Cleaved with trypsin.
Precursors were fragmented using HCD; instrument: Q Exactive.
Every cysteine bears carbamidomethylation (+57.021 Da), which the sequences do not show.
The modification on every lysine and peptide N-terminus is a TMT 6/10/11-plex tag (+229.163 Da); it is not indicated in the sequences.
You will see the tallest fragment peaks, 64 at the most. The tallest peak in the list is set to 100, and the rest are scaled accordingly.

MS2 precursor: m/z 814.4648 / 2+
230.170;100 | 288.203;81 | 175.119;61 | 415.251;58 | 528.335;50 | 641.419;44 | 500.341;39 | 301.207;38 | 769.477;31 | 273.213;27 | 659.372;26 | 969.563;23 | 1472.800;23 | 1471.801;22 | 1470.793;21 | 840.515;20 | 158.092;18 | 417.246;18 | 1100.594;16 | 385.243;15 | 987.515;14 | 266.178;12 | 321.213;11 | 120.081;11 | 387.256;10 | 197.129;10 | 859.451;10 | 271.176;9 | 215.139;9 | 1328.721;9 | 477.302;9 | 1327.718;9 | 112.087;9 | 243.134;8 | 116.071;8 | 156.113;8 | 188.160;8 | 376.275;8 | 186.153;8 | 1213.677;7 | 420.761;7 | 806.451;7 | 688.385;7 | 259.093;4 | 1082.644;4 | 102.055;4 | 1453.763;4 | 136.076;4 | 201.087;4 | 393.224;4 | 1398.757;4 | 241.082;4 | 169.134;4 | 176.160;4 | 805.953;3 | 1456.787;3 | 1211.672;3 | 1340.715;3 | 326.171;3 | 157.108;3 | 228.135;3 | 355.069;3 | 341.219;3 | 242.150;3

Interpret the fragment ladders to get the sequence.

Precursor (2+) at m/z 814.4648: neutral mass 1626.915 Da.

Start at 19.018 (water plus a proton) and follow the y series from the C-terminus:
y1 175.119: +156.101 = R
y2 288.203: +113.084 = L/I
y3 417.246: +129.043 = E
y5 659.372: +242.126 = possibly E + L/I
y7 859.451: +200.079 = possibly A + E
y8 987.515: +128.064 = Q
y9 1100.594: +113.079 = L/I
y10 1213.677: +113.083 = L/I
y11 1327.718: +114.041 = N
Final y -> MH+: 300.20 = A with the terminal +229.16

The b series goes from the N-terminus, and its starting value is a proton (1.007):
b1 301.207: +300.200 = A with the terminal +229.16
b2 415.251: +114.044 = N
b3 528.335: +113.084 = L/I
b4 641.419: +113.084 = L/I
b5 769.477: +128.058 = Q
b6 840.515: +71.038 = A
b7 969.563: +129.048 = E
b8 1082.644: +113.081 = L/I
b10 1340.715: +258.071 = a mass that would fit E + E
Mass difference, last b ion to MH+ minus H2O: 269.20 = possibly L/I + R

Joining the ladders at b 1082.644 and y 417.246: 129.04 = E

The match is the peptide ANLLQAEIEELR. Its calculated mass is 1626.914 Da. Telling L from I takes more than these masses.

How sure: near certain
Marked peaks: 102.055 (imm. E); 112.087 (imm. R-NH3); 157.108 (y1-H2O); 158.092 (y1-NH3); 175.119 (y1); 201.087 (internal AE); 215.139 (internal EI-CO); 228.135 (internal NL); 230.170 (tag ion); 241.082 (internal EE-H2O); 242.150 (internal LQ); 243.134 (internal EI); 259.093 (internal EE); 271.176 (y2-NH3); 273.213 (a1); 288.203 (y2); 301.207 (b1); 341.219 (internal NLL); 387.256 (a2); 415.251 (b2); 417.246 (y3); 500.341 (a3); 528.335 (b3); 641.419 (b4); 659.372 (y5); 769.477 (b5); 805.953 (prec-NH3 2+); 840.515 (b6); 859.451 (y7); 969.563 (b7); 987.515 (y8); 1082.644 (b8); 1100.594 (y9); 1213.677 (y10); 1327.718 (y11); 1328.721 (y11 isotope); 1340.715 (b10)